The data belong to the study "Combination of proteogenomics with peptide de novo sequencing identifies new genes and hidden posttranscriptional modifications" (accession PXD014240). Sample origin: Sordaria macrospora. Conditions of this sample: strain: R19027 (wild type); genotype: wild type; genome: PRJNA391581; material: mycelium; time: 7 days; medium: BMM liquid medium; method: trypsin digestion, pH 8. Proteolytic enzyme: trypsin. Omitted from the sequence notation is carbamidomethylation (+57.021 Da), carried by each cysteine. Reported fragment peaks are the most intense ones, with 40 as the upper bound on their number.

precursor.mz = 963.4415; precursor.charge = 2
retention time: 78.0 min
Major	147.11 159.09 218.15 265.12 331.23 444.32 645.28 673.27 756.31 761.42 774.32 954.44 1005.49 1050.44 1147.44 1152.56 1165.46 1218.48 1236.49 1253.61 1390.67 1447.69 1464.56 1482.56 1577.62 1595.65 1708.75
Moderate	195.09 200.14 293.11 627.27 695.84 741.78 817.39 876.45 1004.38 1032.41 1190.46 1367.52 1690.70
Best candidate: EYWGHTFEDAMDLIAK (0.99)
PTMs: none | Calculated mass: 1924.8665 Da | Precursor mass error: +1.0 ppm | From protein: Citrate synthase (SMACR_02401, A0A8S8ZFM5) | Residues: 198-213 | Taxon: Sordaria macrospora | Observed mass: 1924.868 Da | Order taken from the database: E1-Y2
Peak identities: 147.11 (y1), 159.09 (imm(W)), 195.09 (int. GH), 200.14 (y2-18), 218.15 (y2), 265.12 (a2), 293.11 (b2), 331.23 (y3), 444.32 (y4), 645.28 (a5), 673.27 (b5), 695.84 (y12^2+), 741.78 (b12^2+), 756.31 (b6-18), 761.42 (y7), 774.32 (b6), 817.39 (y14^2+), 876.45 (y8), 954.44 (prec-18^2+), 1005.49 (y9), 1050.44 (b8), 1147.44 (b9-18), 1152.56 (y10), 1165.46 (b9), 1218.48 (b10-18), 1236.49 (b10), 1253.61 (y11), 1367.52 (b11), 1390.67 (y12), 1447.69 (y13), 1464.56 (b12-18), 1482.56 (b12), 1595.65 (b13)